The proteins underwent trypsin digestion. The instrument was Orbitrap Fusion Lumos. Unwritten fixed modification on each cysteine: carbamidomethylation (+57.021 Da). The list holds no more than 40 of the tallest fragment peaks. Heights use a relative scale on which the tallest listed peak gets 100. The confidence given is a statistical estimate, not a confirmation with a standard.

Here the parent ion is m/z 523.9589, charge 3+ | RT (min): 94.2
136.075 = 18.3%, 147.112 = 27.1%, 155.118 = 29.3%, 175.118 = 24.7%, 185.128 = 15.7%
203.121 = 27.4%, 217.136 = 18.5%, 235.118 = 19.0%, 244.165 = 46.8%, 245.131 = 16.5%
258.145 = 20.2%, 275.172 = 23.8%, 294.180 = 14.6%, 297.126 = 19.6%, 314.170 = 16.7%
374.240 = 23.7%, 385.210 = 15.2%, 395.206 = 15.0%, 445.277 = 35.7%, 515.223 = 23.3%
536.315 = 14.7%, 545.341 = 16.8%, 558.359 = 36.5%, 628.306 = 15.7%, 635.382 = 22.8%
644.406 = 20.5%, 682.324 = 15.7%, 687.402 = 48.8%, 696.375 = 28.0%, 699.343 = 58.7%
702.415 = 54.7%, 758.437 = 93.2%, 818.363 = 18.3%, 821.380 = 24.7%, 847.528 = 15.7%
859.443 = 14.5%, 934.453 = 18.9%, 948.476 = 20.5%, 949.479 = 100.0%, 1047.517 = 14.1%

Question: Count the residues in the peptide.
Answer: The peptide is 14 residues long.

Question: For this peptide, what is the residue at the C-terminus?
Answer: Lysine, symbol K.

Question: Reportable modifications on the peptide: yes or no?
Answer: No modification to report.

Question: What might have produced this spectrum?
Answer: WAQEIALAELAVQK
Posterior probability: 99%

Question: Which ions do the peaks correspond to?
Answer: y(1) at 147.11, y(2)-NH3 at 258.15, y(2) at 275.17, int. EIA at 314.17, y(3) at 374.24, int. ALAE at 385.21, y(4) at 445.28, b(4) at 515.22, y(5) at 558.36, b(5) at 628.31, b(6)-NH3 at 682.32, y(6) at 687.40, b(6) at 699.34, y(7) at 758.44

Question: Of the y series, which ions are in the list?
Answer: y1, y2, y3, y4, y5, y6 and y7.

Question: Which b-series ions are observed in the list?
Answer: b4, b5 and b6.

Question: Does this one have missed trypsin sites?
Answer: It has none.

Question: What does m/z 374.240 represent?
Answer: Peak m/z 374.240 -> y(3): the last 3 residues (VQK), charge 1+.